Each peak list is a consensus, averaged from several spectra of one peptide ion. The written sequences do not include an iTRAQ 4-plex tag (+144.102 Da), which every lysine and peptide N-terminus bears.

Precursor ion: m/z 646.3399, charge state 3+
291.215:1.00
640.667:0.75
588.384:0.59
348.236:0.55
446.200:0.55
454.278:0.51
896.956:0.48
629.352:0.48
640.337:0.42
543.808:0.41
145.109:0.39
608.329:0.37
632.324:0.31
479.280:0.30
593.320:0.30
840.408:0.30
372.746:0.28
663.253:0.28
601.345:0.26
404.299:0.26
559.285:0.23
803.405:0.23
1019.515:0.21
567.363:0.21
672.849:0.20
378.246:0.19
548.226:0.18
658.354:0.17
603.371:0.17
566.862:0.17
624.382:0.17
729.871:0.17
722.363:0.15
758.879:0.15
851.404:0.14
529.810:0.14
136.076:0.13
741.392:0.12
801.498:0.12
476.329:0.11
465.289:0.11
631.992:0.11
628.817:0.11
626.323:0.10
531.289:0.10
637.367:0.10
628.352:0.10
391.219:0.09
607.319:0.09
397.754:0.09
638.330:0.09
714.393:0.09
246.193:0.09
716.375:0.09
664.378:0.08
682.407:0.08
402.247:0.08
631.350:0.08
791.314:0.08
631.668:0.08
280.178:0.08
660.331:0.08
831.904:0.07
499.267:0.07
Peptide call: LYTKYEEENMGK (99%)
PTMs: only the fixed ones
Formula: C78[13C]9H137N18[15N]3O26S
Monoisotopic mass: 1935.9977 Da
Share of listed intensity explained: 41%
Peak identities: imm. Y 136.076 | whole tag 145.109 | y(1) 291.215 | y(2) 348.236 | b(4)^2 397.754 | y(3) 479.280 | b(6)^2 543.808 | y(4) 593.320 | b(7)^2 608.329 | parent-H2O^3 640.337 | parent-NH3^3 640.667 | b(8)^2 672.849 | y(5) 722.363 | b(9)^2 729.871 | y(10)^2 758.879 | y(11)-NH3^2 831.904 | y(11)^2 840.408 | y(6) 851.404

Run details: Taxon: Plasmodium falciparum. These are HCD spectra.